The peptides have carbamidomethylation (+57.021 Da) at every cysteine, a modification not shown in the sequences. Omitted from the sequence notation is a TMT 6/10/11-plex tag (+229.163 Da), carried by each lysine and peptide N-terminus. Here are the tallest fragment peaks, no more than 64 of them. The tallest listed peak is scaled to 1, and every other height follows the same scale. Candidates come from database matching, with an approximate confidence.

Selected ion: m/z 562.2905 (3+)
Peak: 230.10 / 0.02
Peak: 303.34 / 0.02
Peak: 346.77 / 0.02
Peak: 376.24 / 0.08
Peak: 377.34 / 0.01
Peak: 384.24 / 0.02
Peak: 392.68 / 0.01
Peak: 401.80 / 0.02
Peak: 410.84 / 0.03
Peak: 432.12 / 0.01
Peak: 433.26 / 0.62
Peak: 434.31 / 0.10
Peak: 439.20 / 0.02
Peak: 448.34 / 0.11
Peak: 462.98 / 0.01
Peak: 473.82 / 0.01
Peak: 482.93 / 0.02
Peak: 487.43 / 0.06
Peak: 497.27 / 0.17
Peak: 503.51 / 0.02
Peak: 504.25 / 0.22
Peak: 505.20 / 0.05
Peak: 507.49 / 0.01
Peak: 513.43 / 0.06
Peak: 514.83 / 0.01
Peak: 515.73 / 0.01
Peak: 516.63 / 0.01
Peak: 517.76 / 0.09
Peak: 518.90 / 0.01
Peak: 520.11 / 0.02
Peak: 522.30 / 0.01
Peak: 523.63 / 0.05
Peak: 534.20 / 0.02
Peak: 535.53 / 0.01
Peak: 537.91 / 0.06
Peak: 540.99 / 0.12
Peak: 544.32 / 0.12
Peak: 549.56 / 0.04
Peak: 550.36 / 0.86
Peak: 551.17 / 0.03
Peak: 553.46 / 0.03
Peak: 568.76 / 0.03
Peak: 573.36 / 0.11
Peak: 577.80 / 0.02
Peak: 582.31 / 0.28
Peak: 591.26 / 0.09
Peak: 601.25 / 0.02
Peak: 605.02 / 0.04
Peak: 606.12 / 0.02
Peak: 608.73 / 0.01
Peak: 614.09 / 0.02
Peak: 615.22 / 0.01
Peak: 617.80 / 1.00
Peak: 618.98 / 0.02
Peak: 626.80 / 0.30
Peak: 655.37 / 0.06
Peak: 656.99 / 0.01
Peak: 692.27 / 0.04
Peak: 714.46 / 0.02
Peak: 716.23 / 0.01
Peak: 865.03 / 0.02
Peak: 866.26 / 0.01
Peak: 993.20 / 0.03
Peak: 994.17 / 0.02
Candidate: ELS[+79.9663]PEQSTAGK
Estimated confidence: 0.99
Molecular formula: C63[13C]8H120N15[15N]2O27P
Monoisotopic mass: 1683.8486 Da
Intensity explained: 59%
Protein's organism: Mus musculus
Neutral mass: 1683.850 Da
Residues whose order the peaks leave open: E1-S3, P4-E5
Interpreted peaks:
ion	m/z
b9-H2O(2+)	617.80
y2 or b5(2+)	433.26
b9(2+)	626.80
b8-H2O(2+)	582.31
y3	504.25
b6(2+)	497.27
b7(2+)	540.99
b6-H3PO4(2+)	448.34
b8(2+)	591.26
y1	376.24
y8(2+)	523.63
y3 isotope	505.20
y5	692.27
b6	993.20
y6(2+)	410.84
b6 isotope	994.17
y1 isotope	377.34

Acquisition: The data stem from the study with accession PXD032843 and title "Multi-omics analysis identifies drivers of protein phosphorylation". Organism(s): Mus musculus. Protease for the digest: trypsin. The experiment used CID for fragmentation. MS2 resolution: low (0.5 m/z tolerance).